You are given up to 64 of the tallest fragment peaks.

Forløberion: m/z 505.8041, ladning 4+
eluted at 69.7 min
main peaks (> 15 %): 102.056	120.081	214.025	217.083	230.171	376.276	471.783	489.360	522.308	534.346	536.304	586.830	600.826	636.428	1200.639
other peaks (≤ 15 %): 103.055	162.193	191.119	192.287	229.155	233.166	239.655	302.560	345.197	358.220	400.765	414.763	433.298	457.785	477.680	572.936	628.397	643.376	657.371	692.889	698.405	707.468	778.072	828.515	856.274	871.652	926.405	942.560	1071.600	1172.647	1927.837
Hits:
1) (+229.16)-RIESLNEEIAFLK(+229.16) [99%]
Calculated mass: 2019.1770 Da | Share of listed intensity explained: 76% | Backbone bonds with an ion: 10 of 12 | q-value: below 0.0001 | Order not shown by the fragments: R1-E3
Identified fragments:
- imm(E), 102.06
- imm(F), 120.08
- int ES, 217.08
- intact tag, 230.17
- b4(2+), 358.22
- y1, 376.28
- b5(2+), 414.76
- b6(2+), 471.78
- y2, 489.36
- b7(2+), 536.30
- b8(2+), 600.83
- b3, 628.40
- y3, 636.43
- b9(2+), 657.37
- b10(2+), 692.89
- b4-NH3, 698.41
- y4, 707.47
- b5, 828.52
- b6, 942.56
- b7, 1071.60
- a8, 1172.65
- b8, 1200.64

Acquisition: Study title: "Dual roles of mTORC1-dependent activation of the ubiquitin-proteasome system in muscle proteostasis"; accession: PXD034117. Sample origin: Mus musculus. The sample: material: skeletal muscle. Protein cleavage by trypsin. Spectra were acquired on Q Exactive HF.